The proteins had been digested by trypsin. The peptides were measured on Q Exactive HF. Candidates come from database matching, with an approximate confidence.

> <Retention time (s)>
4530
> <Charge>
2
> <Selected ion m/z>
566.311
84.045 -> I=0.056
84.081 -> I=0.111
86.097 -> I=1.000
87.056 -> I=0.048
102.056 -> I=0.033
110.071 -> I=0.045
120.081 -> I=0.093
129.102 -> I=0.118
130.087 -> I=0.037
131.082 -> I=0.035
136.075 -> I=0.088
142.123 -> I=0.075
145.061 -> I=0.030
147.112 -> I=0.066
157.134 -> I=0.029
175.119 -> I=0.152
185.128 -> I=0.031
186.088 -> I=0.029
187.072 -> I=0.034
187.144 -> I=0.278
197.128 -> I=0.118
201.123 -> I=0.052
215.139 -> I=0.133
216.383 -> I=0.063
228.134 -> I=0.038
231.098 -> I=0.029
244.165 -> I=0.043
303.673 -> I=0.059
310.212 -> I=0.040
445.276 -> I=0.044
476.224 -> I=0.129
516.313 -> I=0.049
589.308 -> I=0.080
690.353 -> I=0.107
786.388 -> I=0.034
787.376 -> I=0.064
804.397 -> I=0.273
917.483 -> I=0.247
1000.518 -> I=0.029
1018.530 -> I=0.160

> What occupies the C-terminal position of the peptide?
Arginine, written R.

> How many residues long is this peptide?
9 amino acid residues.

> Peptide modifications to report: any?
No, none to report.

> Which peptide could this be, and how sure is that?
ITLNTIWDR
Chance of being right: 0.99

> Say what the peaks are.
175.119 y(1); 476.224 y(3); 589.308 y(4); 690.353 y(5); 804.397 y(6); 917.483 y(7); 1018.530 y(8); 215.139 b(2); 786.388 y(6)-H2O; 787.376 y(6)-NH3; 1000.518 y(8)-H2O; 197.128 b(2)-H2O; 310.212 b(3)-H2O; 187.144 a(2); 228.134 int(LN); 86.097 immonium L/I; 87.056 immonium N

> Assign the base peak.
Assignment for m/z 86.097: immonium L/I, i.e. the immonium ion of leucine or isoleucine.

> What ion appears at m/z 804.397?
The m/z 804.397 peak is y(6), meaning the last 6 residues (NTIWDR), charge 1+.